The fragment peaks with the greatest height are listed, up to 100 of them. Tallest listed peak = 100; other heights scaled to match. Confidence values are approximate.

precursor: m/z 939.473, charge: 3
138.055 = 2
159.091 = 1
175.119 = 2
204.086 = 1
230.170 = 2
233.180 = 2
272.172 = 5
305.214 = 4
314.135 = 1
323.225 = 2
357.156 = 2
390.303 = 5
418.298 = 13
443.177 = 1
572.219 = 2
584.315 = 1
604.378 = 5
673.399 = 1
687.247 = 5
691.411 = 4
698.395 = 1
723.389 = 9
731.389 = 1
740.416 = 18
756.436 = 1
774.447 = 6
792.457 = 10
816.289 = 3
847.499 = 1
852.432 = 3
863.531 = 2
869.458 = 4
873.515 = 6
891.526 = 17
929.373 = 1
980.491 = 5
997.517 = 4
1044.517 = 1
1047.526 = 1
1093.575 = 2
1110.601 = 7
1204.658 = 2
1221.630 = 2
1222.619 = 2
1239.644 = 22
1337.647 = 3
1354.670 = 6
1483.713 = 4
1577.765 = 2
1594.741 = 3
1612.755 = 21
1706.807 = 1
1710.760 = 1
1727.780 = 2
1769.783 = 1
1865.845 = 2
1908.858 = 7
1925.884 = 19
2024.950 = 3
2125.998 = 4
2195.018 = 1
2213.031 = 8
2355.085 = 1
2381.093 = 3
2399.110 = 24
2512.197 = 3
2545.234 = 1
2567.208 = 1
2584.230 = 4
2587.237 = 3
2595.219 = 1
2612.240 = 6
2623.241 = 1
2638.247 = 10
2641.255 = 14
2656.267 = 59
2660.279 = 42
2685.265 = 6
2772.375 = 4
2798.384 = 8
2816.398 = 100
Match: [TMTpro]-IWSTVPTDEEDEIQEPTNRPR
Match confidence: 99%
Formula: C115[13C]7H191N31[15N]2O43; Theoretical neutral mass: 2815.3949 Da; Share of listed intensity explained: 67%; Bond coverage: 16 of 20; Protein: Ribosome biogenesis protein WDR12 (Wdr12, P61480); Measured neutral mass: 2815.397 Da
Interpreted peaks:
ion	m/z
y1 +R	175.119
y2 +P	272.172
y6	740.416
y7 +E	869.458
y8 +Q	997.517
y9 +I	1110.601
y10 +E	1239.644
y11 +D	1354.670
y12 +E	1483.713
y13 +E	1612.755
y14 +D	1727.780
y16 +PT	1925.884
y17 +V	2024.950
y18 +T	2125.998
y19 +S	2213.031
y20 +W	2399.110
b1 +[TMTpro]-I	418.298
b2 +W	604.378
b3 +S	691.411
b4 +T	792.457
b5 +V	891.526
b8 +PTD	1204.658
b11 +EED	1577.765
b12 +E	1706.807
b19	2545.234
y6-NH3	723.389
y7-NH3	852.432
y8-NH3	980.491
y9-NH3	1093.575
y10-H2O	1221.630
y10-NH3	1222.619
y11-NH3	1337.647
y13-H2O	1594.741
y14-NH3	1710.760
y16-NH3	1908.858
y19-H2O	2195.018
y20-H2O	2381.093
b3-H2O	673.399
b4-H2O	774.447
b5-H2O	873.515
a1	390.303
a5	863.531
parent	2816.398
PTD internal	314.135
PTDE internal	443.177
PTDEE internal	572.219
PTDEED internal	687.247
imm. W	159.091
intact tag	305.214

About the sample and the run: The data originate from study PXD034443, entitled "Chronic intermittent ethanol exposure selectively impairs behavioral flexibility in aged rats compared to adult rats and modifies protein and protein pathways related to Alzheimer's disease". The biological material was derived from Rattus norvegicus. The proteins were cleaved with trypsin. Acquisition was done on Q Exactive HF.